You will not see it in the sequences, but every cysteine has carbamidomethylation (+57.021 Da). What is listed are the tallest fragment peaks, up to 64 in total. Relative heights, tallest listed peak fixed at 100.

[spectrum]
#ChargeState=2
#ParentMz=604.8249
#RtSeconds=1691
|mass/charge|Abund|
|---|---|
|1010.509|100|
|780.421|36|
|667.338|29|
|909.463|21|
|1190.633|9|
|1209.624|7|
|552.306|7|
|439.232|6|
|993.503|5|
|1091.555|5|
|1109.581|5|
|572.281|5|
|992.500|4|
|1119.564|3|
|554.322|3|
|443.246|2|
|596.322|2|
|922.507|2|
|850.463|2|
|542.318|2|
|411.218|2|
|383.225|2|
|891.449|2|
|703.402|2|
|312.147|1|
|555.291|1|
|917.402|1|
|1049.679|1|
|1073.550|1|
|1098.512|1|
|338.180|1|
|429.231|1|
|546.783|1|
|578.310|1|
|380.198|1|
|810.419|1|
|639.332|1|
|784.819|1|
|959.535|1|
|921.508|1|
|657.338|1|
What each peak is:
* 338.180 = y2
* 439.232 = y3
* 552.306 = y4
* 667.338 = y5
* 780.421 = y6
* 909.463 = y7
* 1010.509 = y8
* 1109.581 = y9
* 555.291 = y9(2+)
* 429.231 = b4
* 542.318 = b5
* 657.338 = b6
* 891.449 = y7-H2O
* 992.500 = y8-H2O
* 1091.555 = y9-H2O
* 546.783 = y9-NH3(2+)
* 411.218 = b4-H2O
* 639.332 = b6-H2O
* 596.322 = parent-NH3(2+)
* 443.246 = internal VTEL
Possible identities:
- VVTELDLTYR (very strong, 99%)
Mods: none; Formula: C54H89N13O18; Matched intensity: 81%; Source protein: Glucose-6-phosphate 1-dehydrogenase (PDIGIT_LOCUS6384, A0A9W4UBU6); Taxon: Periconia digitata; Observed mass: 1207.635 Da; Order taken from the database: Y9-R10

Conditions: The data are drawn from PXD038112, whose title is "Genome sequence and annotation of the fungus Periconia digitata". Species of origin: Periconia digitata. Mycelium ground in liquid nitrogen, sequential Tris/NaCl/urea/guanidine extraction, reduction, alkylation, trypsin digestion, C18 cleanup; nanoUHPLC timsTOF Pro PASEF DDA, Aurora C18 column, 57 min gradient. The sample: strain: Y3 (CNCM I-4278); material: mycelium. Digestion: trypsin. Instrument: timsTOF Pro.